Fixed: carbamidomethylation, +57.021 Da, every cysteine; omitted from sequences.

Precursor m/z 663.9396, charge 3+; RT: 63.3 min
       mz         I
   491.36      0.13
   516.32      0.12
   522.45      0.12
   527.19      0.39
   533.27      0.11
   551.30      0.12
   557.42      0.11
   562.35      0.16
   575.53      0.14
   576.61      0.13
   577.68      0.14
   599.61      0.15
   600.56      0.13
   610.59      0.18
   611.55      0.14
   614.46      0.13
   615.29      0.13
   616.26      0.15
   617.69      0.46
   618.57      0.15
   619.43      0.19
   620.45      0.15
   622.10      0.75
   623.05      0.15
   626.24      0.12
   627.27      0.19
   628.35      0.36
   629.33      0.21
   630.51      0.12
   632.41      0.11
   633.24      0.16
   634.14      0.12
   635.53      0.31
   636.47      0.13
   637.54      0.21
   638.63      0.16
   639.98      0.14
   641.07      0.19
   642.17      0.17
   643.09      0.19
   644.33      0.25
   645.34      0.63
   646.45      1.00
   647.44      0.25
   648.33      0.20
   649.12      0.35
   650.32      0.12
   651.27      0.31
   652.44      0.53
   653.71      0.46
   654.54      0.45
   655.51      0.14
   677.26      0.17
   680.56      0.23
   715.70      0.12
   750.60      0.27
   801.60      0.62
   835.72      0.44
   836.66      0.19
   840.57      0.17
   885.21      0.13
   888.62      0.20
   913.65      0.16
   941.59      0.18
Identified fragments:
533.27  y5+
562.35  b4+
677.26  b5+
750.60  y13++
835.72  y14++
First choice: CCK(ac)ADDKETCFAEEGK [0.65] / CCKADDK(ac)ETCFAEEGK [0.20]
Taxon: Homo sapiens
Observed mass: 1988.797 Da

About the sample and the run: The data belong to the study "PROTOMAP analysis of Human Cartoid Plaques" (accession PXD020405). Organism: Homo sapiens. Experimental condition: material: carotid atherosclerotic plaque tissue; clinical group: carotid atherosclerosis; method: SDS-PAGE in-gel tryptic digest, label-free LC-MS/MS; fraction: gel band 160701145910. Peptides were produced with trypsin as the protease. Ion dissociation was performed by CID. Fragment tolerance: 0.5 m/z.